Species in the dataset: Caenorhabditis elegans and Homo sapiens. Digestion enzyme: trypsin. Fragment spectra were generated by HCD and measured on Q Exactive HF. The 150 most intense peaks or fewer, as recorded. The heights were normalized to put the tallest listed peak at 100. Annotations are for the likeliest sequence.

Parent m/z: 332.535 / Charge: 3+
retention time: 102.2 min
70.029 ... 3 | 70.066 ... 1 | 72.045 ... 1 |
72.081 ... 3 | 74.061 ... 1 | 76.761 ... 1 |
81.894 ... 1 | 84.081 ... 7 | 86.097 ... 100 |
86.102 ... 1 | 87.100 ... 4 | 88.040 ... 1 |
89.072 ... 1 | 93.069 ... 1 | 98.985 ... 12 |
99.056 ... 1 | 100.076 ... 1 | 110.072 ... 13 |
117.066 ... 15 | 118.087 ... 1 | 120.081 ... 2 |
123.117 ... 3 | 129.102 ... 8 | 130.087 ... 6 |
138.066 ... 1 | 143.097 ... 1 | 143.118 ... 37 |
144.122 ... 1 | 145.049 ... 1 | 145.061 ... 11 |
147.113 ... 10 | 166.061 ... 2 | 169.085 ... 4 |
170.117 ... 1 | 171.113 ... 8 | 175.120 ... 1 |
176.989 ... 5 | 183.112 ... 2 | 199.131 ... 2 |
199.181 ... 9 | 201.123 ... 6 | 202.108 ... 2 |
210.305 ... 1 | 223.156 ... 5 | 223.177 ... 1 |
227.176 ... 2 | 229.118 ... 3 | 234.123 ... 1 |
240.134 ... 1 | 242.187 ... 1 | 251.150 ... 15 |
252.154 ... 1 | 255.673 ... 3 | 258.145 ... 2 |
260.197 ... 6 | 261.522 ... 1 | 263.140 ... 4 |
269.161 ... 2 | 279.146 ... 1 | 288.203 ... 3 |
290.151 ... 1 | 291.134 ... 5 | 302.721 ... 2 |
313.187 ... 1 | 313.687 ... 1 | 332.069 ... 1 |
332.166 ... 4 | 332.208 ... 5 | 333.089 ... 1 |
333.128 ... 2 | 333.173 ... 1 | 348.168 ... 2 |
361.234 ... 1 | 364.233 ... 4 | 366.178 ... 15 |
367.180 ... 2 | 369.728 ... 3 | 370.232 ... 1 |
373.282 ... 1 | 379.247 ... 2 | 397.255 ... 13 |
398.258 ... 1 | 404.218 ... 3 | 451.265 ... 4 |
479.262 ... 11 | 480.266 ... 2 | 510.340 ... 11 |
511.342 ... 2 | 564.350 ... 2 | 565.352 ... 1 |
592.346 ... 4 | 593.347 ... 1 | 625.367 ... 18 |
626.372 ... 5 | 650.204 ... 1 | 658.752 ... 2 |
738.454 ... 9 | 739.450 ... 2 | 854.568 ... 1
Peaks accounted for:
- y(1), 147.113
- y(1)^2, 74.061
- y(2), 260.197
- y(3), 397.255
- y(3)^2, 199.131
- y(4), 510.340
- y(4)^2, 255.673
- y(5), 625.367
- y(5)^2, 313.187
- y(6), 738.454
- y(6)^2, 369.728
- b(2), 145.061
- b(3), 258.145
- y(1)-18, 129.102
- y(1)-17, 130.087
- y(2)-18, 242.187
- y(3)-18, 379.247
- b(3)-18, 240.134
- a(2), 117.066
- int. GL-28, 143.118
- int. GL, 171.113
- int. LL-28, 199.181
- int. LD-28, 201.123
- int. IH-28, 223.156
- int. LL, 227.176
- int. LD, 229.118
- int. IH, 251.150
- int. IHL, 364.233
- int. DIH, 366.178
- int. LDIH, 479.262
- Imm-K-17, 84.081
- Imm-L/I, 86.097
- Imm-D, 88.040
- Imm-H, 110.072
- Imm-L/I 13C, 87.100
- int. GL-28 13C, 144.122
- int. IH 13C, 252.154
- int. DIH 13C, 367.180
- y(6)^2 13C, 370.232
- y(3) 13C, 398.258
- int. LDIH 13C, 480.266
- y(4) 13C, 511.342
- y(5) 13C, 626.372
Possible peptides:
1. SGLLDIHLK (0.99)
Cleavages seen: 7 of 8; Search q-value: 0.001; Protein: Chondroitin sulfate proteoglycan 4 (cpg-24, Q8WSN8); Residues the ladder does not order: S1-G2